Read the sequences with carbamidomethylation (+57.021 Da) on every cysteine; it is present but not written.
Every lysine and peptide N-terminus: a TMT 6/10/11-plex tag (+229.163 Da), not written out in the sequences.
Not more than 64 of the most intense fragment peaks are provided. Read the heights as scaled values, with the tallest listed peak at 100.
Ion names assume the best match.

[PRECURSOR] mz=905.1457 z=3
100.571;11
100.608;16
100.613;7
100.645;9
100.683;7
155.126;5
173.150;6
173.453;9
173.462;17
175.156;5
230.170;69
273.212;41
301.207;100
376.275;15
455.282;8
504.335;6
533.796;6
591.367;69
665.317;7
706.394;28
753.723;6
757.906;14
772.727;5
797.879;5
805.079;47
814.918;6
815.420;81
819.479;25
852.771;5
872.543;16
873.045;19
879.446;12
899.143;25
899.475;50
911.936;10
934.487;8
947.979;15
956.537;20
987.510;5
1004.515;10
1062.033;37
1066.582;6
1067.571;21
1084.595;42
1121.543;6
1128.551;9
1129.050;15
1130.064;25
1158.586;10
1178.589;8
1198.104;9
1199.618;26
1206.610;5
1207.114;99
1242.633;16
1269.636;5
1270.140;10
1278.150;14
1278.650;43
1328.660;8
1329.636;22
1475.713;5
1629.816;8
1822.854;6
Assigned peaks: 376.275 [y1], 504.335 [y2], 591.367 [y3], 706.394 [y4], 819.479 [y5], 956.537 [y6], 1084.595 [y7], 1199.618 [y8], 1328.660 [y9], 987.510 [y12^2+], 753.723 [y15^3+], 1158.586 [y16^2+], 772.727 [y16^3+], 1207.114 [y17^2+], 805.079 [y17^3+], 301.207 [b1], 455.282 [b3], 757.906 [b10^2+], 815.420 [b11^2+], 879.446 [b12^2+], 947.979 [b13^2+], 1004.515 [b14^2+], 1062.033 [b15^2+], 1066.582 [y7-18], 1067.571 [y7-17], 533.796 [y7-18^2+], 1198.104 [y17-18^2+], 273.212 [a1], 899.143 [precursor-18^3+], 899.475 [precursor-17^3+], 230.170 [tag ion]
Assignment: APGPSTCQKEN[Deamidated]QHLDSQK (confidence 0.99)
Mods: deamidation on N11; Formula: C106[13C]12H192N29[15N]3O38S; Calculated mass: 2712.4110 Da; Error: +1.6 ppm; From protein: A-kinase anchor protein 4 (AKAP4, Q5JQC9); Position in protein: 606-623; Taxon: Homo sapiens; Observed mass: 2712.415 Da

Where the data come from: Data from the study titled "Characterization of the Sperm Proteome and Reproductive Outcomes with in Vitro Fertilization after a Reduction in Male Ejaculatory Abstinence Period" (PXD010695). The sample is from Homo sapiens. Conditions of this sample: material: sperm from semen; clinical group: normal. Digested with trypsin. The measurements used Orbitrap Fusion as the mass spectrometer and HCD for fragmentation.